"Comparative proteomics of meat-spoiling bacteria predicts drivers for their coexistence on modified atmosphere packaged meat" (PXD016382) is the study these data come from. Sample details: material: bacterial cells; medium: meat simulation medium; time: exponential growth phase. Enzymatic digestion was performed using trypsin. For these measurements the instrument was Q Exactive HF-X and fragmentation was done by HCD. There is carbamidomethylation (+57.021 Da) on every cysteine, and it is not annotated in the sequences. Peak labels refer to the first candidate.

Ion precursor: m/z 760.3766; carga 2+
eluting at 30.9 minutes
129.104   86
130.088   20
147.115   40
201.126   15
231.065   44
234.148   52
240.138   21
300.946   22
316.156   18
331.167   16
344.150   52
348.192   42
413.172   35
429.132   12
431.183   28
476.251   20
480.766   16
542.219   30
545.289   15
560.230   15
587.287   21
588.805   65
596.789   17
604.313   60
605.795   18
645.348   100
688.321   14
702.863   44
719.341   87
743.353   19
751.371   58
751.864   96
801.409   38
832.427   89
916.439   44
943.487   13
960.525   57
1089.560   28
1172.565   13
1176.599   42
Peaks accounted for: y1 +K = 147.115, y2 +S = 234.148, y3 +N = 348.192, y4 +Q = 476.251, y5 +Q = 604.313, y6 +D = 719.341, y7 +I = 832.427, y8 +K = 960.525, y8^2 = 480.766, y9 +E = 1089.560, y9^2 = 545.289, y10 +S = 1176.599, y10^2 = 588.805, y11^2 +L = 645.348, y12^2 +D = 702.863, b2 +DD = 231.065, b3 +L = 344.150, b4 +S = 431.183, b5 +E = 560.230, b6 +K = 688.321, b7 +I = 801.409, b8 +D = 916.439, b10 +QQ = 1172.565, y1-H2O = 129.104, y1-NH3 = 130.088, y3-NH3 = 331.167, y5-NH3 = 587.287, b4-H2O = 413.172, b5-H2O = 542.219, a3 = 316.156, precursor-H2O^2 = 751.371, precursor-NH3^2 = 751.864, LS internal = 201.126
Candidate: DDLSEKIDQQNSK (confident)
Elemental formula: C61H102N18O27 | Calculated monoisotopic mass: 1518.7162 Da | Mass error: +14.8 ppm | Explained intensity: 92% | Backbone bonds with an ion: 12 of 12 | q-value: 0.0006 | Source protein: Secreted cell wall DL-endopeptidase (CKN69_04625, A0A2R8A3L5) | Protein's organism: Carnobacterium divergens | Cleavage: one end was not made by the enzyme